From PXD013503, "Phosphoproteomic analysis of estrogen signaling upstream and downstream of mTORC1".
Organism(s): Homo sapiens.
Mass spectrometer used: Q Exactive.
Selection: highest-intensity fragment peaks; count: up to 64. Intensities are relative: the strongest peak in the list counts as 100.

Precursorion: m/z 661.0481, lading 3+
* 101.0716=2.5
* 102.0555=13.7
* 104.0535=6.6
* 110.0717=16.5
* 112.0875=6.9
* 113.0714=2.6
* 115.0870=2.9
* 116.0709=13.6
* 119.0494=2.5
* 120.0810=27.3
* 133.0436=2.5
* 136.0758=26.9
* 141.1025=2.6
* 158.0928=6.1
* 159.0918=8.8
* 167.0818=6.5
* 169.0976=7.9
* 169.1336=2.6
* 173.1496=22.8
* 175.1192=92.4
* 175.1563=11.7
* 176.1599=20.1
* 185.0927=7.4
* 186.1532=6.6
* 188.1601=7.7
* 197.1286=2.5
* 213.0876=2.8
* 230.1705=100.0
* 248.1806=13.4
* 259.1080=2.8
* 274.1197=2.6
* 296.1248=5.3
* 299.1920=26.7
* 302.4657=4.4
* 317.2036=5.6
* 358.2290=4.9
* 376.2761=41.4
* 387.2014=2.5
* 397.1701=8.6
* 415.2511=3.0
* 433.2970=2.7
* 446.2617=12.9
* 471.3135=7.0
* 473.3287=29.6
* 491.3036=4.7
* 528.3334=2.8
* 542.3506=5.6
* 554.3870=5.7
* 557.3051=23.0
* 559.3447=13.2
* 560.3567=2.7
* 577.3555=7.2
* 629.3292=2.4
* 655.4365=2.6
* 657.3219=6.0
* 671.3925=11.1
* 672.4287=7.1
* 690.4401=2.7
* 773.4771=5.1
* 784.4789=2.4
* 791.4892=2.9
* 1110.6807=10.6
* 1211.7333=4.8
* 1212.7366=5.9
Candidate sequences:
  [TMT6plex]-S[Phospho]FLITPVK[TMT6plex]PAVDR	almost certain, 98%
Formula: C83[13C]8H152N19[15N]2O25P; Calculated mass: 1980.1215 Da; Intensity explained: 47%; Cleavages seen: 6 of 12; Source protein: CRACD-like protein (CRACDL, Q6NV74); Location: 881-893; Taxon: Homo sapiens; Precursor neutral mass: 1980.122 Da
Ions assigned: 112.0875 -> immonium R-NH3, 120.0810 -> immonium F, 158.0928 -> y1-NH3, 175.1192 -> y1, 230.1705 -> intact tag, 397.1701 -> b1, 446.2617 -> b2-H3PO4, 554.3870 -> PVK[TMT6plex] internal, 557.3051 -> y5, 559.3447 -> b3-H3PO4, 560.3567 -> b3-H3PO4 13C, 629.3292 -> a3, 655.4365 -> TPVK[TMT6plex] internal, 657.3219 -> b3, 672.4287 -> b4-H3PO4, 773.4771 -> b5-H3PO4, 784.4789 -> y12-NH3^2+, 1110.6807 -> y8, 1211.7333 -> y9, 1212.7366 -> y9 13C